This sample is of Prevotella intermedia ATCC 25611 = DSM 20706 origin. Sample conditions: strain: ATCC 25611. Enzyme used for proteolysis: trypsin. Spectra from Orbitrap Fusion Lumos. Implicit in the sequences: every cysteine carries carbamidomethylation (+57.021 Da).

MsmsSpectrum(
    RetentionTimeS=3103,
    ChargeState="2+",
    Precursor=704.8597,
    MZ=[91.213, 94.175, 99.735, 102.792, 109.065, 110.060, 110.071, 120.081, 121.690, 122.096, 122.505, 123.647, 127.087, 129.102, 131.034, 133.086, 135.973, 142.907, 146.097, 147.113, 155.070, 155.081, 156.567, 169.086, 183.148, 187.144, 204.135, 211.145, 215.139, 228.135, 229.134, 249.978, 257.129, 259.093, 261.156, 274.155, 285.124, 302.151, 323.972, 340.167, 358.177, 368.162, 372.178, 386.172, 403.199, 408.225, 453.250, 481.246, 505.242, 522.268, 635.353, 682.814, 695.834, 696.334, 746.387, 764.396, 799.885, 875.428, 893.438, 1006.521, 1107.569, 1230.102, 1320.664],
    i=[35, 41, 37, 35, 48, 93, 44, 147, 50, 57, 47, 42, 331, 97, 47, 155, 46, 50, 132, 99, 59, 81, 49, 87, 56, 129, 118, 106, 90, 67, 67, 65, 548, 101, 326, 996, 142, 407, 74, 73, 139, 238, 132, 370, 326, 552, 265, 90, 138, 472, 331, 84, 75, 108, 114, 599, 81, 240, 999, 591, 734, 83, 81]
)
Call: (+26.02)-QFTLEELNFGGK
Assignment confidence: 85%
Next best: anything else, probability 15%
PTMs: an acetaldehyde adduct on the N-terminus; Monoisotopic mass: 1407.7034 Da; Precursor mass error: +1.0 ppm; Intensity explained: 72%; Backbone bonds with an ion: 11 of 11; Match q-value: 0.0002; Stretches of unproven order: none
Peak annotations: 893.438 y8+ | 274.155 a2+ | 1107.569 y10+ | 764.396 y7+ | 1006.521 y9+ | 408.225 y4+ | 522.268 y5+ | 302.151 b2+ | 386.172 b3-NH3+ | 127.087 a1+ | 635.353 y6+ | 403.199 b3+ | 261.156 y3+ | 875.428 y8-H2O+ | 120.081 immonium F | 285.124 b2-NH3+ | 505.242 y5-NH3+ | 372.178 LEE internal | 187.144 TL-CO internal | 204.135 y2+ | 746.387 y7-H2O+ | 259.093 EE internal | 147.113 y1+ | 129.102 y1-H2O+ | 215.139 TL internal | 155.081 b1+ | 228.135 LN internal